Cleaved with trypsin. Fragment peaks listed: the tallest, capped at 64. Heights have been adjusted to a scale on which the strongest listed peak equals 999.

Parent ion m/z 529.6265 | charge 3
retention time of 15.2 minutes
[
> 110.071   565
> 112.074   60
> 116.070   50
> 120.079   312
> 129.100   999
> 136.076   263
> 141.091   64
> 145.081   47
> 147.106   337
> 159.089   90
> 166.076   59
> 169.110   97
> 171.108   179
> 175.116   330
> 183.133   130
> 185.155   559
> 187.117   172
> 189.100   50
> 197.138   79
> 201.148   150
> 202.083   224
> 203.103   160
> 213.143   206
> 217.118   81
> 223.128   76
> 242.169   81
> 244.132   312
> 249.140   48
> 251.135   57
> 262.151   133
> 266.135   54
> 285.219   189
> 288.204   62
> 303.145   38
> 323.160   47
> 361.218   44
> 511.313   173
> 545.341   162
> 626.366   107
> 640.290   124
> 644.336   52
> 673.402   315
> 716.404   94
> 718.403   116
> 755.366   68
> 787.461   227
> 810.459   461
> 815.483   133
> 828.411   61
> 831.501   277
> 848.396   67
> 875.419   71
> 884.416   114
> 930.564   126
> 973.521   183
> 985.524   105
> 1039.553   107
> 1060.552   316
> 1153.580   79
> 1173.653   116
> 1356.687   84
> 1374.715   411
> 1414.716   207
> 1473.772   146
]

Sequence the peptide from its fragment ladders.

The neutral mass calculated from the precursor m/z 529.6265 and charge 3+ is 1585.858 Da.

The y series goes from the C-terminus, and its starting value is water plus a proton (19.018):
y1 175.116: +156.098 = R
y2 262.151: +87.035 = S
y3 361.218: +99.067 = V
y5 545.341: +184.123 = maybe A + L/I; order not shown
y6 673.402: +128.061 = Q
y7 810.459: +137.057 = H
y8 973.521: +163.062 = Y
y9 1060.552: +87.031 = S
y10 1173.653: +113.101 = L/I
y12 1374.715: +201.062 = maybe N + S; order not shown
y13 1473.772: +99.057 = V
Difference between MH+ and the last y ion: 113.09 = L/I

Together the steps give LV[201.062]LSYHQ[184.123]VSR, with each open stretch written as its mass. Read L as L or I.

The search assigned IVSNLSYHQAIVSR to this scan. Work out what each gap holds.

- SN: calculated 201.075, observed 201.062
- AI: calculated 184.121, observed 184.123
Total: 1585.858 Da calculated, 1585.858 Da from the precursor.

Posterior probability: 99%
Fragment matches: 110.071 imm H | 136.076 imm Y | 175.116 y1 | 262.151 y2 | 361.218 y3 | 545.341 y5 | 644.336 y11^2+ | 673.402 y6 | 810.459 y7 | 973.521 y8 | 1060.552 y9 | 1173.653 y10 | 1356.687 y12-H2O | 1374.715 y12 | 1473.772 y13